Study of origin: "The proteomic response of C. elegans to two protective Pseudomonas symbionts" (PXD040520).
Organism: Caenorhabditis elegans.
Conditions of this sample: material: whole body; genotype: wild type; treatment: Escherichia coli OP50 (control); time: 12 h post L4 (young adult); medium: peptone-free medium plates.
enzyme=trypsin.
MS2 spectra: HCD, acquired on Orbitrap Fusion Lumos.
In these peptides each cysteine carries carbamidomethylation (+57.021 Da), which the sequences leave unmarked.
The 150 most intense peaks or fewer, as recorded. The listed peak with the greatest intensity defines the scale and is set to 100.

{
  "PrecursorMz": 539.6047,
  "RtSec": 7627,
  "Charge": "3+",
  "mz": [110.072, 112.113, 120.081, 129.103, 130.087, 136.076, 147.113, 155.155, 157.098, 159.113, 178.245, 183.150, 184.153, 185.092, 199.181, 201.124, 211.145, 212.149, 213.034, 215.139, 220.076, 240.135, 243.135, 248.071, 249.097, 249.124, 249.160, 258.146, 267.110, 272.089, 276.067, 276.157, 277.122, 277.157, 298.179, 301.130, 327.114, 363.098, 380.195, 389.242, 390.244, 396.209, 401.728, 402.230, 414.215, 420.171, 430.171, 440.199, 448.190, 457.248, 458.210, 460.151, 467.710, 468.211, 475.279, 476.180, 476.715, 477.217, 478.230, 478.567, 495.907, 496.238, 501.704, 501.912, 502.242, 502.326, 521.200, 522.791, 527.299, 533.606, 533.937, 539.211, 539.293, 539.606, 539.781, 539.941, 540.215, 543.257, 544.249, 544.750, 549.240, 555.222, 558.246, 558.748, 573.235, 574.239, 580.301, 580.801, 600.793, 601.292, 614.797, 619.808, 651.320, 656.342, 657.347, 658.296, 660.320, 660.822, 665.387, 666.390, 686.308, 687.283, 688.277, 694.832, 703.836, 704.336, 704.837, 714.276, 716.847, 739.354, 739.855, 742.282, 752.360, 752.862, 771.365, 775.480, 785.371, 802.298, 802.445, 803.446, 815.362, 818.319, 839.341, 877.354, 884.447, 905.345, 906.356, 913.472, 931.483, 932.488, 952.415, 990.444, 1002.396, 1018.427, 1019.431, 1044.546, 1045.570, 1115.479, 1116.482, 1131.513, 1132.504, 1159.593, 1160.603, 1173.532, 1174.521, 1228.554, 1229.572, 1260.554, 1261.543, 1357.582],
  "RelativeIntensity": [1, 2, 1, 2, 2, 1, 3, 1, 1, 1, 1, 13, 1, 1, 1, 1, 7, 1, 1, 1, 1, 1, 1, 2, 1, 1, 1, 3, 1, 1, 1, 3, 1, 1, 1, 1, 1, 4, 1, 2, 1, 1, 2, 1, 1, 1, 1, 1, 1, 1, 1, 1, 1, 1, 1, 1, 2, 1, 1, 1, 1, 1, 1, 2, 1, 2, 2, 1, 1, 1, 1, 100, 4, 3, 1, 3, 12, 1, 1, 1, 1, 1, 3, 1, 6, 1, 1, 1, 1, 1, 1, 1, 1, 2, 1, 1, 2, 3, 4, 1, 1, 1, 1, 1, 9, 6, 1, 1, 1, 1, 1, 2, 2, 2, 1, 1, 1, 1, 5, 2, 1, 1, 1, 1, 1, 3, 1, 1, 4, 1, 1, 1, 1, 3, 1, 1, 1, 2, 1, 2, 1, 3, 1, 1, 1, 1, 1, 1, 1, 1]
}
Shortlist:
1. [+26.0157]-LASCDIEHYLLEK, 80%
Measured neutral mass: 1615.792 Da
What each peak is: 147.113: y1+ | 276.157: y2+ | 389.242: y3+ | 502.326: y4+ | 665.387: y5+ | 802.445: y6+ | 401.728: y6++ | 931.483: y7+ | 522.791: y8++ | 1159.593: y9+ | 580.301: y9++ | 660.320: y10++ | 703.836: y11++ | 739.354: y12++ | 211.145: b2+ | 298.179: b3+ | 458.210: b4+ | 573.235: b5+ | 686.308: b6+ | 815.362: b7+ | 952.415: b8+ | 476.715: b8++ | 1115.479: b9+ | 558.246: b9++ | 1228.554: b10+ | 614.797: b10++ | 129.103: y1-H2O+ | 130.087: y1-NH3+ | 258.146: y2-H2O+ | 913.472: y7-H2O+ | 457.248: y7-H2O++ | 651.320: y10-H2O++ | 694.832: y11-H2O++ | 440.199: b4-H2O+ | 555.222: b5-H2O+ | 467.710: b8-H2O++ | 549.240: b9-H2O++ | 112.113: a1+ | 183.150: a2+ | 533.606: p-H2O+++ | 533.937: p-NH3+++ | 539.606: p+++ | 215.139: IE-CO internal | 220.076: SC-CO internal | 243.135: IE internal | 248.071: SC internal | 249.097: EH-H2O internal | 249.160: YL-CO internal | 267.110: EH internal | 276.067: CD internal | 277.157: YL internal | 301.130: HY internal | 363.098: SCD internal | 380.195: IEH internal | 414.215: HYL internal | 430.171: EHY internal | 476.180: SCDI internal | 527.299: HYLL internal | 543.257: IEHY internal | 110.072: H immonium | 136.076: Y immonium | 184.153: a2+ isotope | 212.149: b2+ isotope | 390.244: y3+ isotope | 402.230: y6++ isotope | 468.211: b8-H2O++ isotope | 477.217: b8++ isotope | 539.941: p+++ isotope | 558.748: b9++ isotope | 574.239: b5+ isotope | 580.801: y9++ isotope | 660.822: y10++ isotope | 666.390: y5+ isotope | 704.336: y11++ isotope | 704.837: y11++ 2nd isotope | 739.855: y12++ isotope | 803.446: y6+ isotope | 932.488: y7+ isotope | 1116.482: b9+ isotope | 1160.603: y9+ isotope